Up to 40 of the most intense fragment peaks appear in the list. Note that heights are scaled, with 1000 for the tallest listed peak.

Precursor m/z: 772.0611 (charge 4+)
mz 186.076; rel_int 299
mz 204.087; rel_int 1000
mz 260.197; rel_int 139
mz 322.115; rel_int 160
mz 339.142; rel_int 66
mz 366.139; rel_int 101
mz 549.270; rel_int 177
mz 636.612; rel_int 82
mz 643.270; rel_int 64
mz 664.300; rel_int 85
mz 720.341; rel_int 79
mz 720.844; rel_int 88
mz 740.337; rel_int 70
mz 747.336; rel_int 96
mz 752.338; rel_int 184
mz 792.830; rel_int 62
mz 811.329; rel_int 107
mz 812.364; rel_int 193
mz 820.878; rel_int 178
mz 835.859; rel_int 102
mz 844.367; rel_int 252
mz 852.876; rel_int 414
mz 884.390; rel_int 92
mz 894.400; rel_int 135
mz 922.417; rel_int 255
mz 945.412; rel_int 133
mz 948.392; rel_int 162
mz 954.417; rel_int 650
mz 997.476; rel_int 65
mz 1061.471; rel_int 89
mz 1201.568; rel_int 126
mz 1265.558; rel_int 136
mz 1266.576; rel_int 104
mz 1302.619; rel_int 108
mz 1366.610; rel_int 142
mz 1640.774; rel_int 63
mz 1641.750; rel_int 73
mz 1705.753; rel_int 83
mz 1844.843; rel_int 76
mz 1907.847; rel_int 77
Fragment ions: 260.197 (y2 +IK); 549.270 (y4 +C(cam)E); 664.300 (y5 +D); 811.329 (y6 +M(ox)); 948.392 (y7 +H); 1061.471 (y8 +L); 1265.558 (y10 +GF); 1366.610 (y11 +T); 752.338 (y12++ +H); 339.142 (b3 +SNH); 747.336 (y6-CH4SO); 884.390 (y7-CH4SO); 997.476 (y8-CH4SO); 1201.568 (y10-CH4SO); 1302.619 (y11-CH4SO); 720.341 (y12-CH4SO++); 322.115 (b3-NH3); 740.337 (b7-NH3); 186.076 (oxonium HexNAc-H2O); 204.087 (oxonium HexNAc); 366.139 (oxonium HexHexNAc); 636.612 (Y1+++); 852.876 (Y0++); 954.417 (Y1++); 1907.847 (Y1); 720.844 (y12-CH4SO++ isotope)
Proposed sequence: SN(HexNAc2Hex6)HTGFLHM(ox)DC(cam)EIK via the M+2 peak
Conf.: fairly confident
Also possible: none in contention
PTMs: an N-glycan of composition HexNAc2Hex6 on N2, oxidation on M9 and carbamidomethylation on C11
Chemical formula: C123H195N23O64S2
Intensity explained: 73%
Bonds covered: 9 of 13
From protein: Inactive rhomboid protein 2 (RHBDF2, Q6PJF5)
Species: Homo sapiens
Stretches of unproven order: S1-N2, G5-F6, C11-E12, I13-K14

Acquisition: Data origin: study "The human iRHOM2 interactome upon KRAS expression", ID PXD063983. Species: Homo sapiens. Recorded for this sample: material: cells (anti-HA immunoprecipitate); genotype: HA-iRhom2 wild type; treatment: GFP control; medium: DMEM high glucose with 10% FBS; extract: anti-HA pull-down, on-bead tryptic digest. Digestion: trypsin. Precursors were fragmented using HCD; instrument: Q Exactive.